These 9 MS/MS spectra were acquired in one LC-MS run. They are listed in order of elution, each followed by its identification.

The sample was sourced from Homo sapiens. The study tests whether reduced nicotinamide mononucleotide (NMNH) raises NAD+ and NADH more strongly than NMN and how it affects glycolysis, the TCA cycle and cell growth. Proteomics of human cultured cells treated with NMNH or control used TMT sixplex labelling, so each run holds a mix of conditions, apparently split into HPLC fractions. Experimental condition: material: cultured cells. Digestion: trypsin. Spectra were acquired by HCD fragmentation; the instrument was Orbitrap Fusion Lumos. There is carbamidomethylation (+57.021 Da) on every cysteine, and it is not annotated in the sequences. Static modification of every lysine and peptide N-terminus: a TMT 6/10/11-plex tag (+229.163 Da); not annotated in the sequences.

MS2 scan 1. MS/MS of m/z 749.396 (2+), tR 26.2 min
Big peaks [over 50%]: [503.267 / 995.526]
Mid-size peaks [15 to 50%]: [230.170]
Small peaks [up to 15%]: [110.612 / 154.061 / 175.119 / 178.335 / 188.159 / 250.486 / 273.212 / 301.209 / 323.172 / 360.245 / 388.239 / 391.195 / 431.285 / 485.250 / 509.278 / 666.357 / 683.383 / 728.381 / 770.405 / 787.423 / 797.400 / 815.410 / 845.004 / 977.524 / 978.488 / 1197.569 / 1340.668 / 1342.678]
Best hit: ASDPQSPPQVSR
Estimated confidence: 0.99
Modified residues: only the fixed ones
Intensity explained: 77%
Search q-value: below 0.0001
Protein's organism: Homo sapiens
Residues the ladder does not order: P4-Q5, P7-S11
Interpreted peaks: 175.12 is y1, 230.17 is whole tag, 273.21 is a1, 301.21 is b1, 323.17 is PPQ internal, 360.25 is a2, 388.24 is b2, 503.27 is b3, 666.36 is y6-NH3, 683.38 is y6, 728.38 is b5, 797.40 is b6-H2O, 815.41 is b6, 977.52 is y9-H2O, 995.53 is y9

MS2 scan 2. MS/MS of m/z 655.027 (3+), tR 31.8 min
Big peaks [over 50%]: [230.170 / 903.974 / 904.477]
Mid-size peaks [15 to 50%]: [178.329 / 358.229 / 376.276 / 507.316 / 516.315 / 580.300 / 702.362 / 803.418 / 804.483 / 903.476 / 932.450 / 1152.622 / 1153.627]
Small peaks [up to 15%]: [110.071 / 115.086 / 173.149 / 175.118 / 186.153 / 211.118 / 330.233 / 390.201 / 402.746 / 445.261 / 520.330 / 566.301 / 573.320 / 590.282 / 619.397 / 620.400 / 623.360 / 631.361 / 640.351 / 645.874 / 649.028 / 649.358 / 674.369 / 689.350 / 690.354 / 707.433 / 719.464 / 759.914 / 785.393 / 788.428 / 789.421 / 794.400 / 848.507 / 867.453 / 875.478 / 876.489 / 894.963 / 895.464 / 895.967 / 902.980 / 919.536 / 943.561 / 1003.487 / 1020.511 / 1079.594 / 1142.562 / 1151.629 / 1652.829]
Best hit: QSQETEARPSIMK
Estimated confidence: 0.99
Modified residues: only the fixed ones
Intensity explained: 47%
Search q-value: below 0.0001
Protein's organism: Homo sapiens
Residues the ladder does not order: none
Interpreted peaks: 230.17 is whole tag, 330.23 is a1, 358.23 is b1, 376.28 is y1, 402.75 is y5++, 445.26 is b2, 507.32 is y2, 516.32 is y7++, 573.32 is b3, 580.30 is b8++, 620.40 is y3, 631.36 is y9++, 649.03 is parent-H2O+++, 649.36 is parent-NH3+++, 674.37 is a4, 702.36 is b4, 707.43 is y4, 759.91 is y11++, 785.39 is b5-H2O, 794.40 is b12++, 803.42 is b5, 804.48 is y5, 932.45 is b6, 943.56 is y6-NH3, 1003.49 is b7, 1142.56 is b8-NH3
Likely co-fragmented peptide: CAEVVSGK/2 at m/z 654.37, with 520.33 is y3, 590.28 is b3, 619.40 is y4, 689.35 is b4

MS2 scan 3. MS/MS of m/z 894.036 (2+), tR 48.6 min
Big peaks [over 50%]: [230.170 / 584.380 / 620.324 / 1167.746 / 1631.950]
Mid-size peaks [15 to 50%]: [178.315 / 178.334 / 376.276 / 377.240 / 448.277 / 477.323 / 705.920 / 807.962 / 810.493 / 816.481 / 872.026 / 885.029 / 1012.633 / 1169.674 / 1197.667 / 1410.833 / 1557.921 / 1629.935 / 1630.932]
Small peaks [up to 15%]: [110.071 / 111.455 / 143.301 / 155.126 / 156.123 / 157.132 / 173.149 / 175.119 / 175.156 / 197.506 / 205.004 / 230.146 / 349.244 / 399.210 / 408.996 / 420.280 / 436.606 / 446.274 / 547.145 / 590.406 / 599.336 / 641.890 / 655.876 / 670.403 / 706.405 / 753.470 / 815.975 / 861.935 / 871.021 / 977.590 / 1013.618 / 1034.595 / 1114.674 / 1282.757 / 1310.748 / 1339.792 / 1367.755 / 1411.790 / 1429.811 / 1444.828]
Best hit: FAGDKGYLTK
Estimated confidence: 0.99
Modified residues: only the fixed ones
Intensity explained: 59%
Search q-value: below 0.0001
Protein's organism: Homo sapiens
Residues the ladder does not order: none
Interpreted peaks: 230.17 is whole tag, 349.24 is a1, 376.28 is y1, 377.24 is b1, 420.28 is a2, 448.28 is b2, 477.32 is y2, 584.38 is y6++, 590.41 is y3, 599.34 is b7++, 620.32 is b4, 641.89 is y7++, 655.88 is b8++, 670.40 is y8++, 705.92 is y9++, 706.41 is b9++, 753.47 is y4, 810.49 is y5, 885.03 is parent-H2O++, 977.59 is b5, 1034.60 is b6, 1167.75 is y6, 1169.67 is a7, 1197.67 is b7, 1282.76 is a8, 1310.75 is b8, 1339.79 is y8, 1410.83 is y9, 1411.79 is b9

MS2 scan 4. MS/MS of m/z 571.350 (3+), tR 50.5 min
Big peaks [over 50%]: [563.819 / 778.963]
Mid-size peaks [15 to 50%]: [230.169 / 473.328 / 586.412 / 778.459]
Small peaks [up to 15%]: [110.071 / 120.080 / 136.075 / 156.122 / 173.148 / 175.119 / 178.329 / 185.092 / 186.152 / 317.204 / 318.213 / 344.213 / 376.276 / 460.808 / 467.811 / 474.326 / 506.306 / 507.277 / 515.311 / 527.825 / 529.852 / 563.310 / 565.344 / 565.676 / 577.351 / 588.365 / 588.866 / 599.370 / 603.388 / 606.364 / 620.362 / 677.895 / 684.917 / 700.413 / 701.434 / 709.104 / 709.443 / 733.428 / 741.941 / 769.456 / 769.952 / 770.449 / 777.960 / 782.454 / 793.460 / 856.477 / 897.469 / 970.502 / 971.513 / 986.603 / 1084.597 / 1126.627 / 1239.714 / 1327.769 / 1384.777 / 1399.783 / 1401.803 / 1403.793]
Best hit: NYFKDLPK
Estimated confidence: 0.99
Modified residues: only the fixed ones
Intensity explained: 42%
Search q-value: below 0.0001
Protein's organism: Homo sapiens
Residues the ladder does not order: none
Interpreted peaks: 120.08 is imm F, 136.08 is imm Y, 230.17 is whole tag, 344.21 is b1, 376.28 is y1, 473.33 is y2, 506.31 is b4++, 507.28 is b2, 529.85 is y5++, 563.82 is b5++, 565.34 is parent-H2O+++, 565.68 is parent-NH3+++, 586.41 is y3, 603.39 is y6++, 620.36 is b6++, 684.92 is y7++, 701.43 is y4, 1126.63 is b5, 1239.71 is b6

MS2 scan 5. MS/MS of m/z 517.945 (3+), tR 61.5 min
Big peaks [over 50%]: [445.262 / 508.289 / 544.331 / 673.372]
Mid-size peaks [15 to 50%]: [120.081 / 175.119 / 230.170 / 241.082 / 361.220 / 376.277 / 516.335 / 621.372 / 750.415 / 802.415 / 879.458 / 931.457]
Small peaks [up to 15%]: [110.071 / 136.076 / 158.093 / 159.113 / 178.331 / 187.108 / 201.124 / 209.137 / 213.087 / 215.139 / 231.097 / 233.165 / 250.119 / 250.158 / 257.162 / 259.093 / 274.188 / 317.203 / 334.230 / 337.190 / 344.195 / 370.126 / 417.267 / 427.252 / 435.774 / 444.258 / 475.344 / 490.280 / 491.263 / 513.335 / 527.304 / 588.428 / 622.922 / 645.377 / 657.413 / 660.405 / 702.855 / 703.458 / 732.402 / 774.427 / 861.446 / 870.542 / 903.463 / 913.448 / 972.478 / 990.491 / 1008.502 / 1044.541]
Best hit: SQVEEELFSVR
Estimated confidence: 0.99
Modified residues: only the fixed ones
Intensity explained: 85%
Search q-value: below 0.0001
Protein's organism: Homo sapiens
Residues the ladder does not order: none
Interpreted peaks: 120.08 is imm F, 158.09 is y1-NH3, 159.11 is SV-CO internal, 175.12 is y1, 187.11 is SV internal, 230.17 is whole tag, 231.10 is EE-CO internal, 241.08 is EE-H2O internal, 257.16 is y2-NH3, 259.09 is EE internal, 274.19 is y2, 317.20 is b1, 344.20 is y3-NH3, 361.22 is y3, 417.27 is a2, 427.25 is b2-H2O, 445.26 is b2, 490.28 is y4-H2O, 491.26 is y4-NH3, 508.29 is y4, 516.34 is a3, 527.30 is b3-NH3, 544.33 is b3, 621.37 is y5, 645.38 is a4, 673.37 is b4, 732.40 is y6-H2O, 750.42 is y6, 802.42 is b5, 861.45 is y7-H2O, 879.46 is y7, 903.46 is a6, 913.45 is b6-H2O, 931.46 is b6, 990.49 is y8-H2O, 1008.50 is y8, 1044.54 is b7

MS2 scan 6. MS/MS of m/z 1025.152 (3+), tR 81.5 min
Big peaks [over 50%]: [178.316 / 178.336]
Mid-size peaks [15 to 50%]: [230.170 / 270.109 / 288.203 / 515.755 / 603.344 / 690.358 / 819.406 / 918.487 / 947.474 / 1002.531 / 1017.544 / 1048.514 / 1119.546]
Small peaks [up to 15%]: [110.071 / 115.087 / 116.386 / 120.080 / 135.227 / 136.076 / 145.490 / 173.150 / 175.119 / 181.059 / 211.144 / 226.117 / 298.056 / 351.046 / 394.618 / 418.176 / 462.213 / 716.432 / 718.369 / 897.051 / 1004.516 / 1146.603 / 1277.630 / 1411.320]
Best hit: SSAGSAEQTAPGDSTGYMEVSLDSLDLR
Estimated confidence: 0.90
Modified residues: only the fixed ones
Intensity explained: 51%
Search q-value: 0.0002
Protein's organism: Homo sapiens
Residues the ladder does not order: S1-A6, P11-Y17, S21-L22, S24-D26
Interpreted peaks: 136.08 is imm Y, 175.12 is y1, 226.12 is APG internal, 230.17 is whole tag, 270.11 is PGD internal, 288.20 is y2, 603.34 is y5, 690.36 is b6, 718.37 is y6, 819.41 is b7, 918.49 is y8, 947.47 is b8, 1017.54 is y9, 1048.51 is b9, 1119.55 is b10, 1146.60 is y10, 1277.63 is y11

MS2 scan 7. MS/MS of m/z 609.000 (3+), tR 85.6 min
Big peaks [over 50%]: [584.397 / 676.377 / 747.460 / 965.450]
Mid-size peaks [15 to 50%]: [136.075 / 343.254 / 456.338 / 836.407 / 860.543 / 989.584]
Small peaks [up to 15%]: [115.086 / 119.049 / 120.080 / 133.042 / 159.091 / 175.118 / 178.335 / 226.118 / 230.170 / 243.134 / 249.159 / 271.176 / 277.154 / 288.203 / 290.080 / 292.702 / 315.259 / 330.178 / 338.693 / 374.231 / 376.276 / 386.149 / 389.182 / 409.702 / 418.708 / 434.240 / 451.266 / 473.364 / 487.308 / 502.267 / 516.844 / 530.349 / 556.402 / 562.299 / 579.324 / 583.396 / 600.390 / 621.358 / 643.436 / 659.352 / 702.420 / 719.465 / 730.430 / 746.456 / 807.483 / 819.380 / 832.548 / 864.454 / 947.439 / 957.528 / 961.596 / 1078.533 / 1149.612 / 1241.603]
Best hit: ILQYLECPQYLR
Estimated confidence: 0.99
Modified residues: only the fixed ones
Intensity explained: 89%
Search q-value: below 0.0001
Protein's organism: Homo sapiens
Residues the ladder does not order: none
Interpreted peaks: 133.04 is imm C(cam), 136.08 is imm Y, 175.12 is y1, 226.12 is PQ internal, 230.17 is whole tag, 243.13 is LE internal, 249.16 is YL-CO internal, 271.18 is y2-NH3, 277.15 is YL internal, 288.20 is y2, 290.08 is EC internal, 315.26 is a1, 330.18 is y5-NH3++, 338.69 is y5++, 343.25 is b1, 386.15 is CPQ internal, 389.18 is PQY internal, 418.71 is y6++, 434.24 is y3-NH3, 451.27 is y3, 456.34 is b2, 502.27 is PQYL internal, 556.40 is a3, 562.30 is y4-NH3, 579.32 is y4, 584.40 is b3, 659.35 is y5-NH3, 676.38 is y5, 719.47 is a4, 730.43 is b4-NH3, 747.46 is b4, 819.38 is y6-NH3, 832.55 is a5, 836.41 is y6, 860.54 is b5, 947.44 is y7-H2O, 961.60 is a6, 965.45 is y7, 989.58 is b6, 1078.53 is y8, 1149.61 is b7, 1241.60 is y9

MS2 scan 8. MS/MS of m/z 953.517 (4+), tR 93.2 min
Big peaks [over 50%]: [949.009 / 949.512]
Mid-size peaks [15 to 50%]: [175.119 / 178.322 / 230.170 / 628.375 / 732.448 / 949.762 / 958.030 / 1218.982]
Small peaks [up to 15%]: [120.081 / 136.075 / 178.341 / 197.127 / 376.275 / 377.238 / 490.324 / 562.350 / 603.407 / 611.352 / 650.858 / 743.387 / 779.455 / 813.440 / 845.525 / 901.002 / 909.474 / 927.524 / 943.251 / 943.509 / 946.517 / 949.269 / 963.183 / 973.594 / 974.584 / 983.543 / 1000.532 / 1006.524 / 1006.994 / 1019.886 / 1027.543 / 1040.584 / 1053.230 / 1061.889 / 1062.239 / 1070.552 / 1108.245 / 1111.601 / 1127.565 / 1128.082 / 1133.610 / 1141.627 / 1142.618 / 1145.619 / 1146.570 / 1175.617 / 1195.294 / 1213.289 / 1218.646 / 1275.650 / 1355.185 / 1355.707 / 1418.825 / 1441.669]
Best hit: FLLELQISNNRLEDAGVRELCQGLGQPGSVLR
Estimated confidence: 0.90
Modified residues: only the fixed ones
Intensity explained: 53%
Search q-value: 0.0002
Protein's organism: Homo sapiens
Residues the ladder does not order: I7-R11, L12-E13, A15-C21, G23-Q26, P27-L31
Interpreted peaks: 120.08 is imm F, 175.12 is y1, 230.17 is whole tag, 377.24 is b1, 490.32 is b2, 603.41 is b3, 611.35 is y6-NH3, 628.38 is y6, 732.45 is b4, 779.46 is b11++, 845.53 is b5, 943.51 is b22+++, 949.01 is y18++, 949.27 is parent-NH3++++, 949.51 is b14-NH3++, 958.03 is b14++, 973.59 is b6, 1006.52 is y19++, 1061.89 is b26+++, 1111.60 is y11, 1127.57 is y21++, 1145.62 is y31+++

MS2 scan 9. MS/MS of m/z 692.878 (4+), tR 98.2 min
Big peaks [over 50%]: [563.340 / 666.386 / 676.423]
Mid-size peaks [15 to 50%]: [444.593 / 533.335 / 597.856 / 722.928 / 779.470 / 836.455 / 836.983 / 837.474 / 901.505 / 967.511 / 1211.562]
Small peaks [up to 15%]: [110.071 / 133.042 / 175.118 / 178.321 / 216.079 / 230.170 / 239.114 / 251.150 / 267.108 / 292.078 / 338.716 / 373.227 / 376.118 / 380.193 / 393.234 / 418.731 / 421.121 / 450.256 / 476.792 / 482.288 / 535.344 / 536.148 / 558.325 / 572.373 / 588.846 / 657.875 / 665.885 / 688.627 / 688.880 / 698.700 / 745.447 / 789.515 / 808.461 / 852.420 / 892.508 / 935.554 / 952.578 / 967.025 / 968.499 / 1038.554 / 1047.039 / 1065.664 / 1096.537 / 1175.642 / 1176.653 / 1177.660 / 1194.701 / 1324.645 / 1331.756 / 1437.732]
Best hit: YGIICMEDLIHEIYTVGKR
Estimated confidence: 0.99
Modified residues: only the fixed ones
Intensity explained: 87%
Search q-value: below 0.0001
Protein's organism: Homo sapiens
Residues the ladder does not order: T15-K18
Interpreted peaks: 110.07 is imm H, 133.04 is imm C(cam), 175.12 is y1, 230.17 is whole tag, 239.11 is HE-CO internal, 251.15 is IH internal, 267.11 is HE internal, 292.08 is CM internal, 376.12 is MED internal, 380.19 is IHE internal, 393.23 is b1, 421.12 is CME internal, 444.59 is y9+++, 450.26 is b2, 476.79 is y6++, 482.29 is y10+++, 533.34 is y7++, 535.34 is a3, 536.15 is CMED internal, 558.33 is y12+++, 563.34 is b3, 572.37 is y3-NH3, 588.85 is y8-H2O++, 597.86 is y8++, 657.88 is y9-NH3++, 666.39 is y9++, 676.42 is b4, 688.63 is parent-NH3++++, 688.88 is parent-NH3++++ M+1, 722.93 is y10++, 779.47 is y11++, 789.52 is y5, 808.46 is a5, 836.46 is b5, 836.98 is y12++, 852.42 is b12++, 892.51 is y13-H2O++, 901.51 is y13++, 935.55 is y6-NH3, 952.58 is y6, 967.03 is y14++, 1047.04 is y15++, 1065.66 is y7, 1096.54 is b7, 1194.70 is y8, 1211.56 is b8, 1324.65 is b9, 1331.76 is y9, 1437.73 is b10